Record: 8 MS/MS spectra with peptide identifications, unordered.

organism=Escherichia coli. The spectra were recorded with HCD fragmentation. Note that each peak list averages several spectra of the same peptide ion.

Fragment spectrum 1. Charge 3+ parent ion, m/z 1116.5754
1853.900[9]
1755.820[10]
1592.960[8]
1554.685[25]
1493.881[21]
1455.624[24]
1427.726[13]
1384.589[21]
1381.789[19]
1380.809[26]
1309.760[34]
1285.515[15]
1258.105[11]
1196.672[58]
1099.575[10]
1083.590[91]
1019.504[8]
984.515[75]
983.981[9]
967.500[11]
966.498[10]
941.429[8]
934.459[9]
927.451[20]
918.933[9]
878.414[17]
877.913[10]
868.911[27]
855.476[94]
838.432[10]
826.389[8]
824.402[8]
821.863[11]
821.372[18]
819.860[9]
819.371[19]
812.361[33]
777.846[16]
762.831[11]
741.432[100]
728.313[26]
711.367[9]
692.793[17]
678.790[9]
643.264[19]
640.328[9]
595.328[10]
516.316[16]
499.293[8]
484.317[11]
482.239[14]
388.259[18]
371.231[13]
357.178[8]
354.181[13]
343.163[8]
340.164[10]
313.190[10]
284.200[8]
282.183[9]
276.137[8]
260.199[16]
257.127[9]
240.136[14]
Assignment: VHFQQADDDN[Deamidated]DVAVSLVIALIVENPQQQLK
P(correct): 0.85
Competing matches: VHFQQADDDNDVAVSLVIALIVEN[Deamidated]PQQQLK (confidence 0.15)
Too few site-determining ions to place the modification firmly.
Formula: C147H235N39O50; Monoisotopic mass: 3346.7045 Da; Organism: Escherichia coli; Order not fixed by the main ion series: V1-Q5, D9-S15, P25-Q26, L29-K30
Ion assignments, assuming the first:
1853.900[9] <?>
1755.820[10] <b16>
1592.960[8] <y14>
1554.685[25] <?>
1493.881[21] <y13>
1455.624[24] <?>
1427.726[13] <?>
1384.589[21] <?>
1381.789[19] <?>
1380.809[26] <y12>
1309.760[34] <y11>
1285.515[15] <?>
1258.105[11] <?>
1196.672[58] <y10>
1099.575[10] <?>
1083.590[91] <y9>
1019.504[8] <?>
984.515[75] <y8>
983.981[9] <?>
967.500[11] <y8-NH3>
966.498[10] <y8-H2O>
941.429[8] <b8>
934.459[9] <?>
927.451[20] <?>
918.933[9] <b17-H2O++>
878.414[17] <b16++>
877.913[10] <?>
868.911[27] <?>
855.476[94] <y7>
838.432[10] <?>
826.389[8] <b7>
824.402[8] <?>
821.863[11] <b15++>
821.372[18] <?>
819.860[9] <?>
819.371[19] <?>
812.361[33] <?>
777.846[16] <?>
762.831[11] <?>
741.432[100] <y6>
728.313[26] <?>
711.367[9] <b6>
692.793[17] <?>
678.790[9] <?>
643.264[19] <?>
640.328[9] <b5>
595.328[10] <internal-PQQQL>
516.316[16] <y4>
499.293[8] <y4-NH3>
484.317[11] <?>
482.239[14] <internal-PQQQ>
388.259[18] <y3>
371.231[13] <internal-AVSL>
357.178[8] <?>
354.181[13] <internal-PQQ>
343.163[8] <internal-VEN>
340.164[10] <internal-NPQ>
313.190[10] <?>
284.200[8] <internal-VIA>
282.183[9] <?>
276.137[8] <internal-FQ>
260.199[16] <y2>
257.127[9] <internal-QQ>
240.136[14] <?>

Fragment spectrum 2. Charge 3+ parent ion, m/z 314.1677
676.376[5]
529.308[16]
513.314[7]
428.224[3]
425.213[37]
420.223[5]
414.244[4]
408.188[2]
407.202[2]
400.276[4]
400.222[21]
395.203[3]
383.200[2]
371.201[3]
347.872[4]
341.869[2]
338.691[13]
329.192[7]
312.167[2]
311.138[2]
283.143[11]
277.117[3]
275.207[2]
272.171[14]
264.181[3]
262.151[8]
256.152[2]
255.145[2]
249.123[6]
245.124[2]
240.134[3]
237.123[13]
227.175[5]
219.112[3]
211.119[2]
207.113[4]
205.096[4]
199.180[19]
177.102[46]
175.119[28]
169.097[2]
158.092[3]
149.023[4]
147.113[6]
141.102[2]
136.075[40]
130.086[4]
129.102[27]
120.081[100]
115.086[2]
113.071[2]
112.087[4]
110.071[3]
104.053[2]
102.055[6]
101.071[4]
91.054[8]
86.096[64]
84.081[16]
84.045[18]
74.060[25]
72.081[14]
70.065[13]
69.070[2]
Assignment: TYFEKPR
P(correct): 0.99
Formula: C44H65N11O12; Monoisotopic mass: 939.4814 Da; Organism: Escherichia coli; Order not fixed by the main ion series: E4-K5
Ion assignments:
676.376[5] <y5>
529.308[16] <y4>
513.314[7] <?>
428.224[3] <?>
425.213[37] <?>
420.223[5] <y6++>
414.244[4] <?>
408.188[2] <?>
407.202[2] <?>
400.276[4] <?>
400.222[21] <?>
395.203[3] <?>
383.200[2] <?>
371.201[3] <?>
347.872[4] <?>
341.869[2] <?>
338.691[13] <y5++>
329.192[7] <?>
312.167[2] <?>
311.138[2] <internal-YF>
283.143[11] <internal-YF-CO>
277.117[3] <internal-FE>
275.207[2] <?>
272.171[14] <y2>
264.181[3] <?>
262.151[8] <?>
256.152[2] <y4-H2O++>
255.145[2] <y2-NH3>
249.123[6] <internal-FE-CO>
245.124[2] <?>
240.134[3] <?>
237.123[13] <a2>
227.175[5] <?>
219.112[3] <?>
211.119[2] <?>
207.113[4] <?>
205.096[4] <?>
199.180[19] <?>
177.102[46] <?>
175.119[28] <y1>
169.097[2] <?>
158.092[3] <y1-NH3>
149.023[4] <?>
147.113[6] <?>
141.102[2] <?>
136.075[40] <Y immonium>
130.086[4] <?>
129.102[27] <?>
120.081[100] <F immonium>
115.086[2] <?>
113.071[2] <?>
112.087[4] <R-NH3 immonium>
110.071[3] <?>
104.053[2] <?>
102.055[6] <E immonium>
101.071[4] <?>
91.054[8] <?>
86.096[64] <?>
84.081[16] <K-NH3 immonium>
84.045[18] <E-H2O immonium>
74.060[25] <a1>
72.081[14] <?>
70.065[13] <P immonium>
69.070[2] <?>

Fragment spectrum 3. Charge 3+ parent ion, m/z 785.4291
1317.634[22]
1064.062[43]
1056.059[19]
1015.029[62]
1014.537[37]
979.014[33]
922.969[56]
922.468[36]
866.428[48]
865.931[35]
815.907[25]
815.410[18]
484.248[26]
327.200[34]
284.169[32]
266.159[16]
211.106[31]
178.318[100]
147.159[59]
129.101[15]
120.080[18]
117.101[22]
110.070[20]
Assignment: VQVALLTAQINHLQGHFAEHK
P(correct): 0.90
Formula: C106H168N32O29; Monoisotopic mass: 2353.2655 Da; Organism: Escherichia coli; Order not fixed by the main ion series: V1-Q2, A8-I10, N11-F17, A18-E19, H20-K21
Ion assignments:
1317.634[22] <y11>
1064.062[43] <y19++>
1056.059[19] <?>
1015.029[62] <y18++ isotope>
1014.537[37] <y18++>
979.014[33] <y17++>
922.969[56] <y16++ isotope>
922.468[36] <y16++>
866.428[48] <y15++ isotope>
865.931[35] <y15++>
815.907[25] <y14++ isotope>
815.410[18] <y14++>
484.248[26] <y4>
327.200[34] <b3>
284.169[32] <y2>
266.159[16] <y2-H2O>
211.106[31] <b2-NH3>
178.318[100] <?>
147.159[59] <?>
129.101[15] <y1-H2O>
120.080[18] <F immonium>
117.101[22] <?>
110.070[20] <H immonium>

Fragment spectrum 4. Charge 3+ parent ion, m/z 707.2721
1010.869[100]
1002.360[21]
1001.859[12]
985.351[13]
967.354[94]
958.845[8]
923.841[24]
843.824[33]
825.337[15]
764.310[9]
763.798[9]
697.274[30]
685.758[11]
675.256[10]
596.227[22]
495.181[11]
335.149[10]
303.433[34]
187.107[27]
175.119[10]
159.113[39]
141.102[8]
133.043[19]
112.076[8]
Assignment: VSSC[Carbamidomethyl]C[Carbamidomethyl]RPQC[Carbamidomethyl]C[Carbamidomethyl]QTTC[Carbamidomethyl]C[Carbamidomethyl]R
P(correct): 0.99
Formula: C76H130N30O29S6; Monoisotopic mass: 2118.7944 Da; Order not fixed by the main ion series: C5-R6, P7-C10
Ion assignments:
1010.869[100] <y15++>
1002.360[21] <y15-NH3++>
1001.859[12] <y15-H2O++>
985.351[13] <?>
967.354[94] <y14++>
958.845[8] <y14-NH3++>
923.841[24] <y13++>
843.824[33] <y12++>
825.337[15] <y6>
764.310[9] <?>
763.798[9] <?>
697.274[30] <y5>
685.758[11] <y10++>
675.256[10] <?>
596.227[22] <y4>
495.181[11] <y3>
335.149[10] <y2>
303.433[34] <?>
187.107[27] <b2>
175.119[10] <y1>
159.113[39] <a2>
141.102[8] <?>
133.043[19] <C(cam) immonium>
112.076[8] <?>

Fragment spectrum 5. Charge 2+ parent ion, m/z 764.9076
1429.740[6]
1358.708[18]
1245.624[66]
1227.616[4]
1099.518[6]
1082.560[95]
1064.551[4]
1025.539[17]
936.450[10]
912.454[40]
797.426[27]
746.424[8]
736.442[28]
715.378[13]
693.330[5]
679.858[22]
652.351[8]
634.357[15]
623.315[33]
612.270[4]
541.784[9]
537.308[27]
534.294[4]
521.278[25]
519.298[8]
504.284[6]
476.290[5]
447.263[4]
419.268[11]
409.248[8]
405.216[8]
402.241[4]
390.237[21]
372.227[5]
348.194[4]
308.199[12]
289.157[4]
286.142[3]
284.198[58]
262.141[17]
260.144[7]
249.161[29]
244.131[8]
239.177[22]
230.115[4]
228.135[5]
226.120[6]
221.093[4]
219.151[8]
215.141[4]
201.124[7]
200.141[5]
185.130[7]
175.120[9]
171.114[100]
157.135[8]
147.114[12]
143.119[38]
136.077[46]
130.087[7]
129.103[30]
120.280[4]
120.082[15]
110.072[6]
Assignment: VALYGIDYLMKDK
P(correct): 0.99
Formula: C71H113N15O20S; Monoisotopic mass: 1527.8007 Da; Organism: Escherichia coli; Order not fixed by the main ion series: none
Ion assignments:
1429.740[6] <y12>
1358.708[18] <y11>
1245.624[66] <y10>
1227.616[4] <y10-H2O>
1099.518[6] <?>
1082.560[95] <y9>
1064.551[4] <y9-H2O>
1025.539[17] <y8>
936.450[10] <?>
912.454[40] <y7>
797.426[27] <y6>
746.424[8] <?>
736.442[28] <?>
715.378[13] <y12++>
693.330[5] <?>
679.858[22] <y11++>
652.351[8] <?>
634.357[15] <y5>
623.315[33] <y10++>
612.270[4] <?>
541.784[9] <y9++>
537.308[27] <?>
534.294[4] <?>
521.278[25] <y4>
519.298[8] <?>
504.284[6] <b5>
476.290[5] <a5>
447.263[4] <b4>
419.268[11] <a4>
409.248[8] <?>
405.216[8] <internal-ALYG>
402.241[4] <?>
390.237[21] <y3>
372.227[5] <y3-H2O>
348.194[4] <internal-ALY>
308.199[12] <?>
289.157[4] <?>
286.142[3] <internal-GID>
284.198[58] <b3>
262.141[17] <y2>
260.144[7] <internal-MK>
249.161[29] <?>
244.131[8] <y2-H2O>
239.177[22] <?>
230.115[4] <?>
228.135[5] <?>
226.120[6] <?>
221.093[4] <internal-YG>
219.151[8] <?>
215.141[4] <?>
201.124[7] <?>
200.141[5] <?>
185.130[7] <internal-AL>
175.120[9] <?>
171.114[100] <b2>
157.135[8] <internal-AL-CO>
147.114[12] <y1>
143.119[38] <a2>
136.077[46] <Y immonium>
130.087[7] <y1-NH3>
129.103[30] <y1-H2O>
120.280[4] <?>
120.082[15] <?>
110.072[6] <?>

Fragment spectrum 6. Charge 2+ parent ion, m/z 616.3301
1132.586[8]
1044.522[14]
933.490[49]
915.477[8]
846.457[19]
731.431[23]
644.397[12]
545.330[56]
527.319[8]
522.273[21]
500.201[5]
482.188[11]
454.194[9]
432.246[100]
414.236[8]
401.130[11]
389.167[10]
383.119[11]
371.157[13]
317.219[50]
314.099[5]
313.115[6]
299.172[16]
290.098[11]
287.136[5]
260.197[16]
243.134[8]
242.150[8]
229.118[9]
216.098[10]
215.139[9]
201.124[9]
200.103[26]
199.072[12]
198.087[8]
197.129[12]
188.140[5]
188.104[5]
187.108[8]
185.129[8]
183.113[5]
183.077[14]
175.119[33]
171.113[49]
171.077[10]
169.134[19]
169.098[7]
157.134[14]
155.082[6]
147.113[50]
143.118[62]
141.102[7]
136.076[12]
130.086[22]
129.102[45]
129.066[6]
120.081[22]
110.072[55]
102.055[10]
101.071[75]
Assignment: VAQSDSVIN[Deamidated]GLK
P(correct): 0.99
Formula: C52H90N14O20; Monoisotopic mass: 1230.6456 Da; Organism: Escherichia coli; Order not fixed by the main ion series: none
Ion assignments:
1132.586[8] <y11>
1044.522[14] <y10-NH3>
933.490[49] <y9>
915.477[8] <?>
846.457[19] <y8>
731.431[23] <y7>
644.397[12] <y6>
545.330[56] <y5>
527.319[8] <?>
522.273[21] <y10-H2O++>
500.201[5] <?>
482.188[11] <?>
454.194[9] <?>
432.246[100] <y4>
414.236[8] <y4-H2O>
401.130[11] <?>
389.167[10] <internal-SDSV>
383.119[11] <?>
371.157[13] <?>
317.219[50] <y3>
314.099[5] <?>
313.115[6] <?>
299.172[16] <b3>
290.098[11] <internal-SDS>
287.136[5] <internal-AQS>
260.197[16] <y2>
243.134[8] <?>
242.150[8] <?>
229.118[9] <internal-IN[Deamidated]>
216.098[10] <internal-QS>
215.139[9] <?>
201.124[9] <internal-IN[Deamidated]-CO>
200.103[26] <internal-AQ>
199.072[12] <?>
198.087[8] <internal-QS-H2O>
197.129[12] <?>
188.140[5] <?>
188.104[5] <internal-QS-CO>
187.108[8] <internal-SV>
185.129[8] <?>
183.113[5] <?>
183.077[14] <?>
175.119[33] <?>
171.113[49] <b2>
171.077[10] <?>
169.134[19] <?>
169.098[7] <internal-SV-H2O>
157.134[14] <?>
155.082[6] <?>
147.113[50] <y1>
143.118[62] <a2>
141.102[7] <?>
136.076[12] <?>
130.086[22] <y1-NH3>
129.102[45] <y1-H2O>
129.066[6] <?>
120.081[22] <?>
110.072[55] <?>
102.055[10] <?>
101.071[75] <Q immonium>

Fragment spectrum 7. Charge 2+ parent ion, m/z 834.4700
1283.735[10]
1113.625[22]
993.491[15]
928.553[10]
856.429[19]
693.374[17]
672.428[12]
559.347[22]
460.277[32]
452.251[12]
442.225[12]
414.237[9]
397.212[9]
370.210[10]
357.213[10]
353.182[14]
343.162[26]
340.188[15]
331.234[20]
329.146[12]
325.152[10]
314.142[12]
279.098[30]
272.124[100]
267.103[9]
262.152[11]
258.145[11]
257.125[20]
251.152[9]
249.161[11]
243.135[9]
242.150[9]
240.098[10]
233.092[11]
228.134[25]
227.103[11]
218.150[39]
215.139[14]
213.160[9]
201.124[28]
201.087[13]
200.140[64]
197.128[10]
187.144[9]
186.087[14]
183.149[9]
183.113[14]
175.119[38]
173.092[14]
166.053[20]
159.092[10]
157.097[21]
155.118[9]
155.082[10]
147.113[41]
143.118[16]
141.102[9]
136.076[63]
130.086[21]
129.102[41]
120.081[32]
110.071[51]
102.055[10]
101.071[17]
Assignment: VGDLGLGQQQLVEIAK
P(correct): 0.99
Formula: C73H126N20O24; Monoisotopic mass: 1666.9254 Da; Organism: Escherichia coli; Order not fixed by the main ion series: V1-G2, G7-Q8
Ion assignments:
1283.735[10] <y12>
1113.625[22] <y10>
993.491[15] <?>
928.553[10] <y8>
856.429[19] <?>
693.374[17] <?>
672.428[12] <y6>
559.347[22] <y5>
460.277[32] <y4>
452.251[12] <?>
442.225[12] <b5>
414.237[9] <a5>
397.212[9] <?>
370.210[10] <internal-QQL>
357.213[10] <?>
353.182[14] <?>
343.162[26] <internal-GDLG>
340.188[15] <?>
331.234[20] <y3>
329.146[12] <?>
325.152[10] <?>
314.142[12] <internal-GQQ>
279.098[30] <?>
272.124[100] <b3>
267.103[9] <?>
262.152[11] <?>
258.145[11] <?>
257.125[20] <?>
251.152[9] <?>
249.161[11] <?>
243.135[9] <?>
242.150[9] <?>
240.098[10] <?>
233.092[11] <?>
228.134[25] <internal-GLG>
227.103[11] <?>
218.150[39] <y2>
215.139[14] <?>
213.160[9] <?>
201.124[28] <y2-NH3>
201.087[13] <?>
200.140[64] <y2-H2O>
197.128[10] <?>
187.144[9] <?>
186.087[14] <?>
183.149[9] <?>
183.113[14] <?>
175.119[38] <?>
173.092[14] <?>
166.053[20] <?>
159.092[10] <?>
157.097[21] <b2>
155.118[9] <?>
155.082[10] <?>
147.113[41] <y1>
143.118[16] <?>
141.102[9] <?>
136.076[63] <?>
130.086[21] <y1-NH3>
129.102[41] <a2>
120.081[32] <?>
110.071[51] <?>
102.055[10] <E immonium>
101.071[17] <Q immonium>

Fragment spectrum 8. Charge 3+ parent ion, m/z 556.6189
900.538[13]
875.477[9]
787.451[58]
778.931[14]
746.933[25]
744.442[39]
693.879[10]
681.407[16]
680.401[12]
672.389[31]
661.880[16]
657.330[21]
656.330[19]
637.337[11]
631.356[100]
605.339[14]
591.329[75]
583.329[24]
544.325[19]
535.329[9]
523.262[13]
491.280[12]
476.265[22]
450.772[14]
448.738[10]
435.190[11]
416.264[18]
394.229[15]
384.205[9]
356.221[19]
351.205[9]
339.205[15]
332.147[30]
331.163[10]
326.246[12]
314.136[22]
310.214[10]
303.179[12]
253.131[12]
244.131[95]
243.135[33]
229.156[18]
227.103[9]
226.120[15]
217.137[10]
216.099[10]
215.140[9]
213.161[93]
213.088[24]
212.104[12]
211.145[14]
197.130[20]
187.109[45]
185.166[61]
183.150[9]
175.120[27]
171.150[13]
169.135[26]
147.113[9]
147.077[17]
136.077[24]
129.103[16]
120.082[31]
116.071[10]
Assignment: VGYDVATSMISQLQR
P(correct): 0.99
Formula: C71H118N20O24S; Monoisotopic mass: 1666.8349 Da; Organism: Escherichia coli; Order not fixed by the main ion series: V1-D4, V5-S8
Ion assignments:
900.538[13] <?>
875.477[9] <y7>
787.451[58] <?>
778.931[14] <?>
746.933[25] <?>
744.442[39] <y6>
693.879[10] <?>
681.407[16] <?>
680.401[12] <?>
672.389[31] <?>
661.880[16] <?>
657.330[21] <?>
656.330[19] <?>
637.337[11] <?>
631.356[100] <y5>
605.339[14] <?>
591.329[75] <?>
583.329[24] <?>
544.325[19] <y4>
535.329[9] <?>
523.262[13] <?>
491.280[12] <?>
476.265[22] <?>
450.772[14] <?>
448.738[10] <?>
435.190[11] <b4>
416.264[18] <y3>
394.229[15] <?>
384.205[9] <?>
356.221[19] <?>
351.205[9] <?>
339.205[15] <?>
332.147[30] <?>
331.163[10] <?>
326.246[12] <?>
314.136[22] <?>
310.214[10] <?>
303.179[12] <y2>
253.131[12] <?>
244.131[95] <?>
243.135[33] <?>
229.156[18] <?>
227.103[9] <?>
226.120[15] <?>
217.137[10] <?>
216.099[10] <?>
215.140[9] <?>
213.161[93] <?>
213.088[24] <?>
212.104[12] <?>
211.145[14] <?>
197.130[20] <?>
187.109[45] <?>
185.166[61] <?>
183.150[9] <?>
175.120[27] <y1>
171.150[13] <?>
169.135[26] <?>
147.113[9] <?>
147.077[17] <?>
136.077[24] <Y immonium>
129.103[16] <a2>
120.082[31] <?>
116.071[10] <?>